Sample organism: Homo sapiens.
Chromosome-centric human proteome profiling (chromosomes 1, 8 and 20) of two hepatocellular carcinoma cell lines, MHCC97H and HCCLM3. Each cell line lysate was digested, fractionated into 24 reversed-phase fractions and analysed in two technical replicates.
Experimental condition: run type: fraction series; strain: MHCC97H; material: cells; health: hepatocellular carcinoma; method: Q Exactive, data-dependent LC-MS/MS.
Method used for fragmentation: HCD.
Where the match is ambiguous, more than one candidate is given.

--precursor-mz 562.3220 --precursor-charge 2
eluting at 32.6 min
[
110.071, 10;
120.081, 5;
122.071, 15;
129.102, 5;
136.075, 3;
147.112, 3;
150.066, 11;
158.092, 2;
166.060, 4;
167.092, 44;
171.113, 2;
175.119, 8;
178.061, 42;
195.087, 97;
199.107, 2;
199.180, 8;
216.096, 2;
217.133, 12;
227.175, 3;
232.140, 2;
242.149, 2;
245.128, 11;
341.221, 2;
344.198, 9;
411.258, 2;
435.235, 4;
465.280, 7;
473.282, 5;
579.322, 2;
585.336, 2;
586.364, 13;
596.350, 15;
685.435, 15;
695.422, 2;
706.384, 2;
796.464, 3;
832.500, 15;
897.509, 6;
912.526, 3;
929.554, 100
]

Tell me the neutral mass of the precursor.
Subtract 1.00728 from the m/z and multiply the result by 2: 1122.629 Da.

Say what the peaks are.
  175.119 y1
  232.140 y2
  473.282 y4
  586.364 y5
  685.435 y6
  832.500 y7
  929.554 y8
  465.280 y8 2+
  195.087 b2
  158.092 y1-NH3
  912.526 y8-NH3
  167.092 a2
  171.113 int. LG
  217.133 int. PF-CO
  242.149 int. IQ
  245.128 int. PF
  344.198 int. PFV
  585.336 int. PFVIQ
  110.071 immonium H
  120.081 immonium F

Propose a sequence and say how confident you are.
GHPFVIQLGR (99%)

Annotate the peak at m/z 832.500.
m/z: 832.500 | Ion: y7 | Description: the last 7 residues (FVIQLGR), charge 1+

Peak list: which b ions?
b2.

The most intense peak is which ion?
m/z 929.554 corresponds to y8, i.e. the last 8 residues (PFVIQLGR), charge 1+.

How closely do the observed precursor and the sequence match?
Computed m/z 562.3222, giving -0.3 ppm error.